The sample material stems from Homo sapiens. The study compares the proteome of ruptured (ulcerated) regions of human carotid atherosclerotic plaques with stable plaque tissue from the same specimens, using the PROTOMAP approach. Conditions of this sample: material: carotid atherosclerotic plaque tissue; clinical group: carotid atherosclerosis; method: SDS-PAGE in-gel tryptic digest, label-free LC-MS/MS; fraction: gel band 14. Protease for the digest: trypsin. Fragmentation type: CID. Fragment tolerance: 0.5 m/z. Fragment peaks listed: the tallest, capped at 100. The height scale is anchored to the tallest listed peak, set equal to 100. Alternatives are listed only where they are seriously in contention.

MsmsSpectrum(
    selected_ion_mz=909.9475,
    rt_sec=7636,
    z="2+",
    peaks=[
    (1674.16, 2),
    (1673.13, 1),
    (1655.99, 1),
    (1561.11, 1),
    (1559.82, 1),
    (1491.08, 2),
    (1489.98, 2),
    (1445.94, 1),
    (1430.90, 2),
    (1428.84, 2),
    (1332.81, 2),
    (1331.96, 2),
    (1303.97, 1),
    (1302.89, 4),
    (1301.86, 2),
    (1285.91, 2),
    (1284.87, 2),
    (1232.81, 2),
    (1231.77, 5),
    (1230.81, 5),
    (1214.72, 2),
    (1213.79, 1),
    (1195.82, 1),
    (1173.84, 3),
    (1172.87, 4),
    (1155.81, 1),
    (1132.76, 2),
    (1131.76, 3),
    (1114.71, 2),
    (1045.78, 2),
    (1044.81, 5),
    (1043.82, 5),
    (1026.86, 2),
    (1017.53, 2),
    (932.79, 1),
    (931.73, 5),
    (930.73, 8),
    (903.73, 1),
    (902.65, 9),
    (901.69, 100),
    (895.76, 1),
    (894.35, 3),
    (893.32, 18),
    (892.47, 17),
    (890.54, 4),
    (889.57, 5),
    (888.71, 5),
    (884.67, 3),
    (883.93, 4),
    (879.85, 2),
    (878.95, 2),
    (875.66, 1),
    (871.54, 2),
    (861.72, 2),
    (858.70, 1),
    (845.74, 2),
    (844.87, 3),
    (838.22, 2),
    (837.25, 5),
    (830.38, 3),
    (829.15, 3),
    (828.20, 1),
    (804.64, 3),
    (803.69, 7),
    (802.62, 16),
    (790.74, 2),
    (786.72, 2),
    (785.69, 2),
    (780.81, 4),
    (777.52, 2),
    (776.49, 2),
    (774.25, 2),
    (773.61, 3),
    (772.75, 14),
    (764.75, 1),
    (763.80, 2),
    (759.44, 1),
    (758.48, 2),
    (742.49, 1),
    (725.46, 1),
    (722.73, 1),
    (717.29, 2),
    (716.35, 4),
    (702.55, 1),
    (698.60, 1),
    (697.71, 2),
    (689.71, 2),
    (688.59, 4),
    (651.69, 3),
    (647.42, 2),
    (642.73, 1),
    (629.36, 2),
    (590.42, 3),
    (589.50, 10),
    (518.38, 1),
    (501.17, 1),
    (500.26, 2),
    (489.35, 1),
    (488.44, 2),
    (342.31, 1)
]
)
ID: CGDLEEELKNVTNNLK [0.99]
Mods: none | Chemical formula: C75H127N21O29S | Theoretical neutral mass: 1817.8829 Da | Explained intensity: 28% | Bonds covered: 8 of 15 | Source protein: Tropomyosin alpha-4 chain (TPM4, P67936) | Location: 154-169 | Order not shown by the fragments: C1-D3, L4-E5, T12-K16
Labelled peaks: 589.50 is y5, 688.59 is y6, 802.62 is y7, 930.73 is y8, 1043.82 is y9, 1172.87 is y10, 1301.86 is y11, 651.69 is y11^2+, 772.75 is y13^2+, 647.42 is b6, 776.49 is b7, 889.57 is b8, 1131.76 is b10, 1230.81 is b11, 1284.87 is y11-NH3, 629.36 is b6-H2O, 758.48 is b7-H2O, 871.54 is b8-H2O, 590.42 is y5 13C, 689.71 is y6 13C, 759.44 is b7-H2O 13C, 803.69 is y7 13C, 931.73 is y8 13C, 1132.76 is b10 13C, 1173.84 is y10 13C